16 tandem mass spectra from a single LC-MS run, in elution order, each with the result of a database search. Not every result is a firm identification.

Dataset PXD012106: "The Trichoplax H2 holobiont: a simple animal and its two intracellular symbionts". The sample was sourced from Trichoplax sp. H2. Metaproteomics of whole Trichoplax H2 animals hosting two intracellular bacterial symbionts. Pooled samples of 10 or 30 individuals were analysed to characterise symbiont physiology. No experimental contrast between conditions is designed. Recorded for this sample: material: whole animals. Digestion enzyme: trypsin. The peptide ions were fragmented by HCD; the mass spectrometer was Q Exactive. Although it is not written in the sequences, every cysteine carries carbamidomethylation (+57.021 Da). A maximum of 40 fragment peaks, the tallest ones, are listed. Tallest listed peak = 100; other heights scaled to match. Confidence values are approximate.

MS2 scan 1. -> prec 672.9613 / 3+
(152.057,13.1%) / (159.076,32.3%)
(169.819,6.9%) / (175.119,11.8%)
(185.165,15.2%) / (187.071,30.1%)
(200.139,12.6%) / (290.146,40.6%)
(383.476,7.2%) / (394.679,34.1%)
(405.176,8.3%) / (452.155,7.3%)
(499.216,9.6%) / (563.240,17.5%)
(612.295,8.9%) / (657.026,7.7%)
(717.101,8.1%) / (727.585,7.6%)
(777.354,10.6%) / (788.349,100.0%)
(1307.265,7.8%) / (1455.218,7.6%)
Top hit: DAAKPECSQNQPQGTDDR
Posterior probability: 90%
Not ruled out: nothing close
Peptide ends: one end was not made by the enzyme
Matched peaks: a2 at 159.076, y1 at 175.119, b2 at 187.071, internal AK at 200.139, y2 at 290.146, y7++ at 394.679, y3 at 405.176, internal PQGTD at 499.216, y5 at 563.240, b6 at 612.295, y7 at 788.349

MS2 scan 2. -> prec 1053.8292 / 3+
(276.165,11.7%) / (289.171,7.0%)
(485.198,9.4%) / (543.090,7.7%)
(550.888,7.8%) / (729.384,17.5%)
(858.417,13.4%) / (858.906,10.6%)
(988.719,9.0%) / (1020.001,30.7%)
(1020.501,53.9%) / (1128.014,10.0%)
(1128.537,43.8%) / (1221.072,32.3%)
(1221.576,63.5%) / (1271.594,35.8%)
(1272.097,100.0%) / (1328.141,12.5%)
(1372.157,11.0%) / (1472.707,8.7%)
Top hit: VDNSSLTGESEPQVRLPECTNDNPIETR via the M+2 peak
Posterior probability: 60%
Not ruled out: something unlisted, probability 40%
Matched peaks: y2 at 276.165, b5-H2O at 485.198, y6 at 729.384, y17++ at 1020.001, y17++ M+1 at 1020.501, y21++ at 1221.072, y21++ M+1 at 1221.576, y22++ at 1271.594, y22++ M+1 at 1272.097, y23++ at 1328.141

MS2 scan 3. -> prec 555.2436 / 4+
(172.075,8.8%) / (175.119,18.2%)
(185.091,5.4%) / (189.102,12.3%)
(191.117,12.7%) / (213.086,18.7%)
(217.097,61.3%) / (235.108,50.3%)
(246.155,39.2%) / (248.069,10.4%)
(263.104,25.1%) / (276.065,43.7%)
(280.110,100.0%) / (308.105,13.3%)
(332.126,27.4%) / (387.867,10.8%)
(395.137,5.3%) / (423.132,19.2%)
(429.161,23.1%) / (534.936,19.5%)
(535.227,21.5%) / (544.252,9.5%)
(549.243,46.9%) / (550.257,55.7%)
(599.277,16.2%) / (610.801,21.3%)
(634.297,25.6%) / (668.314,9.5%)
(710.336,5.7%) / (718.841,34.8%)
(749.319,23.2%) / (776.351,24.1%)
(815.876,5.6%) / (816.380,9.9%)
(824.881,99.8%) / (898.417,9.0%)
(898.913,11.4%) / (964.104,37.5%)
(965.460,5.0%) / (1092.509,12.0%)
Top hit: FN[+0.9840]CFPDTDKQSKDVCEAR
Posterior probability: 90%
Not ruled out: nothing close
Matched peaks: y1 at 175.119, internal PD-CO at 185.091, internal PD at 213.086, a2 at 235.108, y2 at 246.155, internal N[+0.9840]C-CO at 248.069, b2 at 263.104, internal N[+0.9840]C at 276.065, internal CF-CO at 280.110, internal CF at 308.105, a3 at 395.137, b3 at 423.132, internal PDTD at 429.161, y4 at 535.227, y14+++ at 550.257, y15+++ at 599.277, y10++ at 610.801, y5 at 634.297, y11++ at 668.314, y12-NH3++ at 710.336, y12++ at 718.841, y6 at 749.319, y13++ at 776.351, y14-H2O++ at 815.876, y14-H2O++ M+1 at 816.380, y14++ at 824.881, y15++ at 898.417, y15++ M+1 at 898.913, y9 at 1092.509

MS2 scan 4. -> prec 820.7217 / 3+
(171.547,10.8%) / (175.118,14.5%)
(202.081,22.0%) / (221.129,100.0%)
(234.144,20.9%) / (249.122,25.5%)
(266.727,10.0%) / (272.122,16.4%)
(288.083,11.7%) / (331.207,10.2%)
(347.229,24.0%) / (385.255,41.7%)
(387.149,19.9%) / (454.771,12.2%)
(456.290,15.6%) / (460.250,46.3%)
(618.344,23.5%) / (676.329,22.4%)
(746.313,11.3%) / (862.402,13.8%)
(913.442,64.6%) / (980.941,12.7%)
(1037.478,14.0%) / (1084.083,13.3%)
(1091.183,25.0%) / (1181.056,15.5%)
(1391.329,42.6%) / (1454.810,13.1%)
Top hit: VGDDTFGSSTIENFKEN[+0.9840]GVDISK
Posterior probability: 85%
Not ruled out: something unlisted, probability 15%
Matched peaks: y2 at 234.144, b3 at 272.122, internal GDD at 288.083, y3 at 347.229, b4 at 387.149, y6 at 618.344, y8 at 862.402, y17++ at 913.442

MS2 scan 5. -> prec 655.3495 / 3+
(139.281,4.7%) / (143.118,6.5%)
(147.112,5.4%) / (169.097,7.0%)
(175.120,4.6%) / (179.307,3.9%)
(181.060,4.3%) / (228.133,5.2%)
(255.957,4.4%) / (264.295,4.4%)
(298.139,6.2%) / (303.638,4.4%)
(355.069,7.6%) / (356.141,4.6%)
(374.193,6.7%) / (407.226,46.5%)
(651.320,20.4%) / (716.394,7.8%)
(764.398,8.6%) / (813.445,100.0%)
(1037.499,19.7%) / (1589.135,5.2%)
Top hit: GHTIQNIESGLPAEQAGLK via the M+1 peak
Posterior probability: 90%
Not ruled out: nothing close
Matched peaks: y1 at 147.112, internal PA at 169.097, internal NI at 228.133, internal PAE at 298.139, b7-NH3++ at 374.193, y8++ at 407.226, b6 at 651.320, y7 at 716.394, b7 at 764.398, y8 at 813.445, b10 at 1037.499

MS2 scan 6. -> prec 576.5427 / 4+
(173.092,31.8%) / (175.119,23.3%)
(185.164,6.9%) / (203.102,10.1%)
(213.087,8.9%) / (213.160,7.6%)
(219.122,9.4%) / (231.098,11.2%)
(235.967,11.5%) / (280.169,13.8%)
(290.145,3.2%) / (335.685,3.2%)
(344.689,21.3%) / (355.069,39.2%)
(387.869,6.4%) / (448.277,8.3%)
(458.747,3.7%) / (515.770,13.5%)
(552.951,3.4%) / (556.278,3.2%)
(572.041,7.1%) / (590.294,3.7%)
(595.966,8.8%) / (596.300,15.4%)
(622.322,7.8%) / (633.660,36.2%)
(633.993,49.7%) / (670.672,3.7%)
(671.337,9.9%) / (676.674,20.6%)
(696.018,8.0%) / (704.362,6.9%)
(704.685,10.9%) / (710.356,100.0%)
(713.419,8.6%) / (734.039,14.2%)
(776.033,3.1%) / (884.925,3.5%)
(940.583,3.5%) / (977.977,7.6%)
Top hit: TATEIEREQNVNLDELRDR via the M+2 peak
Posterior probability: 99%
Not ruled out: nothing close
Matched peaks: b2 at 173.092, y1 at 175.119, internal TE-CO at 203.102, internal TE-H2O at 213.087, internal TE at 231.098, y4++ at 280.169, y2 at 290.145, y5-H2O++ at 335.685, y5++ at 344.689, y7++ at 458.747, y8++ at 515.770, y13+++ at 552.951, y14+++ at 595.966, y14+++ M+1 at 596.300, y10++ at 622.322, y15+++ at 633.660, y15+++ M+1 at 633.993, b17+++ at 671.337, y16+++ at 676.674, y17+++ at 710.356, y18+++ at 734.039, y14-NH3++ at 884.925

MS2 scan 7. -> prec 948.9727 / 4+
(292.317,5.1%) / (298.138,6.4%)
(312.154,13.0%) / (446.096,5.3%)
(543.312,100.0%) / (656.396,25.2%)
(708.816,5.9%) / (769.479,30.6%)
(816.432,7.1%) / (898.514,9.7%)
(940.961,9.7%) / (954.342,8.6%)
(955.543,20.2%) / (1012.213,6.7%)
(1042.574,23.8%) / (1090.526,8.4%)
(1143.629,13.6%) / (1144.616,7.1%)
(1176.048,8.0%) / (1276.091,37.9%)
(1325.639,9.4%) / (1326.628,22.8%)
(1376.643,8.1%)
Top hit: VTEPVKEEPQQETVERPSN[+0.9840]GDAEVTSGELLPAEVK
Posterior probability: 75%
Not ruled out: VTEPVKEEPQ[+0.9840]QETVERPSNGDAEVTSGELLPAEVK, probability 5%; VTEPVKEEPQQ[+0.9840]ETVERPSNGDAEVTSGELLPAEVK, probability 5%
These differ only in where the modification sits.
Matched peaks for the leading candidate: internal PAE at 298.138, b3-H2O at 312.154, y5 at 543.312, y6 at 656.396, y7 at 769.479, y8 at 898.514, y9 at 955.543, y10 at 1042.574, y11 at 1143.629, b21++ at 1176.048, b23++ at 1276.091

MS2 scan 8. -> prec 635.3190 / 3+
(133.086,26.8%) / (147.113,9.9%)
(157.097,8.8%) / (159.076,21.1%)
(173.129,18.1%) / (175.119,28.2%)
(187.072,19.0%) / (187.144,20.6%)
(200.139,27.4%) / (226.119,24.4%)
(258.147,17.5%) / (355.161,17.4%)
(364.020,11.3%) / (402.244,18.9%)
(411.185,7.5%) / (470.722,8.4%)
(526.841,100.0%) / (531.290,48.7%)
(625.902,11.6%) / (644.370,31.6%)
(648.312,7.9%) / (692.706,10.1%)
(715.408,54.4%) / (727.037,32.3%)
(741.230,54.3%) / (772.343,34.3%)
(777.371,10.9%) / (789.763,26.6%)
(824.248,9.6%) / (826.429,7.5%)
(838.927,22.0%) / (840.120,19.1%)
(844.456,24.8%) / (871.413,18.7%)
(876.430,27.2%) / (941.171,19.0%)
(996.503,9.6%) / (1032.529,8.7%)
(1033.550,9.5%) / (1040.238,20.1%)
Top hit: DAADKAAEVSTEALENIR via the M+1 peak
Posterior probability: 99%
Not ruled out: nothing close
Matched peaks: a2 at 159.076, y1 at 175.119, b2 at 187.072, y3 at 402.244, b10-H2O++ at 470.722, y4 at 531.290, y5 at 644.370, y6 at 715.408, b8 at 772.343, y7-H2O at 826.429, y7 at 844.456, b9 at 871.413, y9 at 1032.529

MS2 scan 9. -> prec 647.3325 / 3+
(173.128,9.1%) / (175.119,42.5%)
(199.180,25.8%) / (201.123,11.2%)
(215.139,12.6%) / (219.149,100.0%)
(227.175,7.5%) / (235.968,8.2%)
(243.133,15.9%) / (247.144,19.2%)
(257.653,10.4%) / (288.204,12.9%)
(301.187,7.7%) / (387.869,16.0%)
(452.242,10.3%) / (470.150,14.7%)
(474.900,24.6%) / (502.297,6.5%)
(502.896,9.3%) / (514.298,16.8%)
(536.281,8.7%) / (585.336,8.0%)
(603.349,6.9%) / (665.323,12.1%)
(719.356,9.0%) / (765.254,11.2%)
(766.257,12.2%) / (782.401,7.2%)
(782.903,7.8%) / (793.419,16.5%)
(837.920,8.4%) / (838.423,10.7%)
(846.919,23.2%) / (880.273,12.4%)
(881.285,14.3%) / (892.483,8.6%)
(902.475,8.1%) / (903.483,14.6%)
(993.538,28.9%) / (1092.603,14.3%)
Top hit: FVEENDLVTVKEFVDR via the M+1 peak
Posterior probability: 99%
Not ruled out: nothing close
Matched peaks: internal VT-CO at 173.128, y1 at 175.119, internal VT at 201.123, a2 at 219.149, b2 at 247.144, y4 at 536.281, y10++ at 603.349, y5 at 665.323, y13++ at 782.401, y13++ M+1 at 782.903, y6 at 793.419, y14-H2O++ at 837.920, y14-H2O++ M+1 at 838.423, y14++ at 846.919, y7 at 892.483, y8 at 993.538, y9 at 1092.603

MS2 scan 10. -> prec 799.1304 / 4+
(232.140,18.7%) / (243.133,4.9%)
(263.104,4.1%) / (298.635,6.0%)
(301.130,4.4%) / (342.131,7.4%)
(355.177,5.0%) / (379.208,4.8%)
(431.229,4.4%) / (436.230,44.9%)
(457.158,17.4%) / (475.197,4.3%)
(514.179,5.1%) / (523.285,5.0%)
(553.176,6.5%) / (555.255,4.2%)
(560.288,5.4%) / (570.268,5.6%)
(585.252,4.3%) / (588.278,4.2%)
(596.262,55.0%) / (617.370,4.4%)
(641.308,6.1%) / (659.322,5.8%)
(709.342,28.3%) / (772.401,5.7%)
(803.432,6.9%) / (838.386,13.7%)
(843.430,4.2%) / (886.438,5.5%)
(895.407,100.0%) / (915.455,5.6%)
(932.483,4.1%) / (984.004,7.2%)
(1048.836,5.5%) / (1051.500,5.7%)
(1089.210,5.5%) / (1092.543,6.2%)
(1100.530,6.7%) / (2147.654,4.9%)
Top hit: LGSCGIAIGGLDSKIDQPDEDGVGELCGFGR via the M+1 peak
Posterior probability: 90%
Not ruled out: nothing close
Matched peaks: y2 at 232.140, internal EL at 243.133, y5++ at 298.635, internal PDE at 342.131, y6++ at 355.177, y3 at 379.208, y4 at 436.230, internal PDED at 457.158, b5 at 475.197, internal PDEDG at 514.179, a6 at 560.288, b6-H2O at 570.268, b6 at 588.278, y5 at 596.262, b7-H2O at 641.308, b7 at 659.322, y6 at 709.342, b8 at 772.401, y7 at 838.386, b17++ at 843.430, b10 at 886.438, y8 at 895.407, y10 at 1051.500

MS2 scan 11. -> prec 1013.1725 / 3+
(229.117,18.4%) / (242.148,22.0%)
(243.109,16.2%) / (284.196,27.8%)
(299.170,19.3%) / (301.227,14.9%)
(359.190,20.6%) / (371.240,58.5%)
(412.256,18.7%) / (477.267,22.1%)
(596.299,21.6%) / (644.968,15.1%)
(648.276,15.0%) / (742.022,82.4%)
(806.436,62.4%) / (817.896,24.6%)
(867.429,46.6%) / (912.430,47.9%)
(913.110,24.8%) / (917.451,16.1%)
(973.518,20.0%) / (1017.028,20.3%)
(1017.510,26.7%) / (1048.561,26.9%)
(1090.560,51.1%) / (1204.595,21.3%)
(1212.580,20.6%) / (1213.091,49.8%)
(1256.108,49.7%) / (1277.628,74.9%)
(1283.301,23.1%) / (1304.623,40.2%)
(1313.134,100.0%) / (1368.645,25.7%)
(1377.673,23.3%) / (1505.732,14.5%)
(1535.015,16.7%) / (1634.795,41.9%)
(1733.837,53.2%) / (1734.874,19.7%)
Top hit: LGIQNSDEFSLVVEEVNDEISNKTQTK via the M+1 peak
Posterior probability: 99%
Not ruled out: nothing close
Matched peaks: internal VE at 229.117, internal IQ at 242.148, internal QN at 243.109, b3 at 284.196, internal GIQ at 299.170, y3-NH3 at 359.190, b4 at 412.256, y4 at 477.267, b6-NH3 at 596.299, y7 at 806.436, y14++ at 817.896, y15++ at 867.429, y17++ at 973.518, y18++ at 1017.028, y9 at 1048.561, y19++ at 1090.560, b11 at 1204.595, y21++ at 1212.580, y21++ M+1 at 1213.091, y22++ at 1256.108, y11 at 1277.628, y23-NH3++ at 1304.623, y23++ at 1313.134, y24-NH3++ at 1368.645, y13 at 1505.732, y14 at 1634.795, y15 at 1733.837

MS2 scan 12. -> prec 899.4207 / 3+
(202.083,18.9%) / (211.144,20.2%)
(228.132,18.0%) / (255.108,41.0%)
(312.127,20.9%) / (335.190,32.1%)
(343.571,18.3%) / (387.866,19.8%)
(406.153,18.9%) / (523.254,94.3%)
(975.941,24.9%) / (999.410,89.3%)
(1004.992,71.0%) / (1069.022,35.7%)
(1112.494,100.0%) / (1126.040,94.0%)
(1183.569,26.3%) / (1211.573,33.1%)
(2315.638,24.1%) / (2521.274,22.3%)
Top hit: GGSAGDGGGAADRVIN[+0.9840]QVLTEMDGMSTK via the M+1 peak
Posterior probability: 75%
Not ruled out: GGSAGDGGGAADRVINQ[+0.9840]VLTEMDGMSTK via the M+1 peak, probability 15%
Matched peaks for the leading candidate: b3 at 202.083, b4-H2O at 255.108, b5-H2O at 312.127, y3 at 335.190, y5 at 523.254, y9 at 999.410, y18++ at 1004.992, y20++ at 1069.022, y10 at 1112.494, y22++ at 1126.040, y23++ at 1183.569, y11 at 1211.573

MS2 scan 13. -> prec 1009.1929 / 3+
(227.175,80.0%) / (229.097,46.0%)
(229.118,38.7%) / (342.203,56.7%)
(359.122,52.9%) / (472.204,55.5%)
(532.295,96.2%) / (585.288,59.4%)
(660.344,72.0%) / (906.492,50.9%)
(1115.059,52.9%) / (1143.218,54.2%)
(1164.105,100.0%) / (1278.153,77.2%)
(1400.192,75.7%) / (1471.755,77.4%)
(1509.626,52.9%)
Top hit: IIDEGGLVNDSIVVELINENLDQPKCK via the M+1 peak
Posterior probability: 55%
Not ruled out: IIDEGGLVN[+0.9840]DSIVVELINENLDQPKCK, probability 25%; something unlisted, probability 20%
The 1 Da shift has two readings: isotope or deamidation.
Matched peaks for the leading candidate: b2 at 227.175, internal ID at 229.118, b3 at 342.203, internal DEGG at 359.122, internal ENLD at 472.204, y4 at 532.295, b6 at 585.288, y5 at 660.344, y20++ at 1164.105, y12 at 1471.755

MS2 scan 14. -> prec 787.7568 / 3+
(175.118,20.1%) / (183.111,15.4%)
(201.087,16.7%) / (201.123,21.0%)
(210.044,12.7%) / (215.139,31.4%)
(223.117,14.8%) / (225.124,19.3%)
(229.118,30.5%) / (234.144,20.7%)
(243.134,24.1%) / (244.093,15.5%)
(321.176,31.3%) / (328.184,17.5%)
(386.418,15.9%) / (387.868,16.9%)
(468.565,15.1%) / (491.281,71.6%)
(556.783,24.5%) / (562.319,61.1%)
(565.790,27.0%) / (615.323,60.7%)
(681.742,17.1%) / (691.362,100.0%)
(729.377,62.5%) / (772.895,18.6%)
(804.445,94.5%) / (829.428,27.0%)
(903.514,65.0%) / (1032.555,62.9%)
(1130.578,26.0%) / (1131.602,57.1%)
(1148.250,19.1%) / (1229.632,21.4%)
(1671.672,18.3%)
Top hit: EIASQSKDLSAVVEVLEAGLSSK via the M+1 peak
Posterior probability: 99%
Not ruled out: nothing close
Matched peaks: internal LS-H2O at 183.111, internal EA at 201.087, internal LS at 201.123, a2 at 215.139, b2-H2O at 225.124, internal DL at 229.118, y2 at 234.144, b2 at 243.134, y3 at 321.176, internal VVE at 328.184, y5 at 491.281, b11-H2O++ at 556.783, y6 at 562.319, b11++ at 565.790, b12++ at 615.323, y7 at 691.362, b14++ at 729.377, y8 at 804.445, y9 at 903.514, y10 at 1032.555, b12 at 1229.632

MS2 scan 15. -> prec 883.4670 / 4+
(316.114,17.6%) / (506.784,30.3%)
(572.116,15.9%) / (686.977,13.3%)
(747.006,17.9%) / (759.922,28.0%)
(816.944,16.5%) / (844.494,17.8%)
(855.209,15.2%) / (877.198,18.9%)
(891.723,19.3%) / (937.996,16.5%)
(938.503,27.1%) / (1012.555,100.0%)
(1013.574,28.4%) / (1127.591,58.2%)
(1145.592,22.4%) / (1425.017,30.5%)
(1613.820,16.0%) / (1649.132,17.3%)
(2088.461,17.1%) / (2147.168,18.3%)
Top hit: SHLEDSLSLGRPLLIENVGEELDPALDNILEK via the M+2 peak
Posterior probability: 60%
Not ruled out: something unlisted, probability 40%
Matched peaks: internal GEE at 316.114, y9++ at 506.784, b14++ at 759.922, y7 at 844.494, b17++ at 937.996, b17++ M+1 at 938.503, y9 at 1012.555, y10 at 1127.591

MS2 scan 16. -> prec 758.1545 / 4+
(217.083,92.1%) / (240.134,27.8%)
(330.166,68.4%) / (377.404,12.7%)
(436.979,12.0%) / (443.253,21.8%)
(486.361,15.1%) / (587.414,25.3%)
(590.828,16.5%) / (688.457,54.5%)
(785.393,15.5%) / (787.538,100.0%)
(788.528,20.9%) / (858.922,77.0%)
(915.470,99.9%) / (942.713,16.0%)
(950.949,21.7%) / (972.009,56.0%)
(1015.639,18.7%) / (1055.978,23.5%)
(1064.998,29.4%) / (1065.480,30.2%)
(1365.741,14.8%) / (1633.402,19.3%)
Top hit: EKPSIVWKLDEEDDSELDIVTTLLIK via the M+1 peak
Posterior probability: 90%
Not ruled out: nothing close
Matched peaks: b2-H2O at 240.134, internal SEL at 330.166, y4 at 486.361, y5 at 587.414, y6 at 688.457, b13++ at 785.393, y7 at 787.538, b16++ at 950.949, y9 at 1015.639, b18-H2O++ at 1055.978, b18++ at 1064.998